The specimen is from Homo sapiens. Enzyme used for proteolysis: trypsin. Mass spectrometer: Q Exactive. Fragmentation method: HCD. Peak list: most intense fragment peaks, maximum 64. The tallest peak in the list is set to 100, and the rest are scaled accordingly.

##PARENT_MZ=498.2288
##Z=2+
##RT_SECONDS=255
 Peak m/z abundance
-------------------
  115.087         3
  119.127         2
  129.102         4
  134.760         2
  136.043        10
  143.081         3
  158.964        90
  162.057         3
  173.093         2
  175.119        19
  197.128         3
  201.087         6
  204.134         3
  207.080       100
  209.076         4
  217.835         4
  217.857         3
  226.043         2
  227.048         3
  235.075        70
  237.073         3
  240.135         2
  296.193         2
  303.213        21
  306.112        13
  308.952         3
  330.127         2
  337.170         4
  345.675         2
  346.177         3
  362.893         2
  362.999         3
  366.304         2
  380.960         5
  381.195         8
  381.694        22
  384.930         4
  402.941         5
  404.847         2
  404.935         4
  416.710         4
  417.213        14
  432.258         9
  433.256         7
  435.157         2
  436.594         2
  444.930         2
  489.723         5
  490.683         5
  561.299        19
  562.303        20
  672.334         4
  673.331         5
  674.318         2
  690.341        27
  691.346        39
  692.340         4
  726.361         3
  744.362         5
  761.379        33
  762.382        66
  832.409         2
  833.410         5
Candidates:
1. M[Dioxidation]AAEEEKR (confidence 90%)
Molecular formula: C38H66N12O17S; Error: +4.1 ppm; Intensity explained: 49%; Protein match: Adenylosuccinate lyase (ADSL, P30566); Location: 76-83; Taxon: Homo sapiens; Order not fixed by the main ion series: none
Peak annotations: 207.08 -> a2; 235.08 -> b2; 761.38 -> y6; 690.34 -> y5; 303.21 -> y2; 561.30 -> y4; 175.12 -> y1; 306.11 -> b3; 136.04 -> a1; 432.26 -> y3; 381.20 -> y6++; 201.09 -> internal AE; 672.33 -> y5-H2O; 416.71 -> y7++; 143.08 -> internal AA; 115.09 -> internal AA-CO; 832.41 -> y7; 435.16 -> b4; 345.68 -> y5++; 330.13 -> internal AEE; 173.09 -> internal AE-CO